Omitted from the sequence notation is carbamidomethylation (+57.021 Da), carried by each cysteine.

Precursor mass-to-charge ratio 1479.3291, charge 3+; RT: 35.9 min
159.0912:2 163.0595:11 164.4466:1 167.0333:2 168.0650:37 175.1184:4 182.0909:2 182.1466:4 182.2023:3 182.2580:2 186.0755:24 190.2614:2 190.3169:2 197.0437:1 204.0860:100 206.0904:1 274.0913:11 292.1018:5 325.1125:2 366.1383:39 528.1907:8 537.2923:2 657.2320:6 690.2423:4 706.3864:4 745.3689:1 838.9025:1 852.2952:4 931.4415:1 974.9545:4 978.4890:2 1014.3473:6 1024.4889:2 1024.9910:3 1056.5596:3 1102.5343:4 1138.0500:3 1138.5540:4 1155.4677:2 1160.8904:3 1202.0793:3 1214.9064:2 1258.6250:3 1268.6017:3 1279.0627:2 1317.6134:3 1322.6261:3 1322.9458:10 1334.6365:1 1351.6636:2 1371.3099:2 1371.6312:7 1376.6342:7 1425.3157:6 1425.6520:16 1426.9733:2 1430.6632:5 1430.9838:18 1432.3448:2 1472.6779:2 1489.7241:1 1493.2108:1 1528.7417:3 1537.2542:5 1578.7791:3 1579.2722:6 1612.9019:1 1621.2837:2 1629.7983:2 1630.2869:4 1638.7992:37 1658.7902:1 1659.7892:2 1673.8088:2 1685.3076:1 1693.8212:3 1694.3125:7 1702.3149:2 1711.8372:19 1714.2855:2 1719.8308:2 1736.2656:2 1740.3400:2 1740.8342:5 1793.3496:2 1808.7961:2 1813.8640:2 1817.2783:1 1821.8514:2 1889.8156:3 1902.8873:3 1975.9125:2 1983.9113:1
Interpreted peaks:
HexNAc 204.0860
HexHexNAc 366.1383
HexNAc-2H2O 168.0650
Y1^2+ 1638.7992
HexNAc-H2O 186.0755
Hex2HexNAc 528.1907
Y0^2+ 1537.2542
Y2^2+ 13C 1740.8342
y21^2+ 13C 1138.5540
y6 706.3864
y1 175.1184
y20^2+ 1102.5343
y17^2+ 974.9545
y22^2+ 1202.0793
y18^2+ 13C 1024.9910
Y4^3+ 1268.6017
y23^2+ 1258.6250
y21^2+ 1138.0500
y9-NH3 1056.5596
y18^2+ 1024.4889
immonium W 159.0912
Y2^2+ 1740.3400
y24^2+ 1351.6636
y9^2+ 537.2923
y13^2+ 745.3689
b19-NH3 1983.9113
y16^2+ 931.4415
y13 1489.7241
Peptide: VNGTWLQAGVVSWGEGCAQPNRPGIYTR with an N-glycan of about 1362 Da, composition not settled
Confidence: 90%

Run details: Tissue samples come in paired C and N pieces from nine donors (G2–G10), possibly cancer and adjacent normal tissue. Plasma and RB samples were processed in triplicate with additional pretreatment variants (SMSC, RPR). Proteins were cut into peptides with trypsin. The fragmentation method was HCD.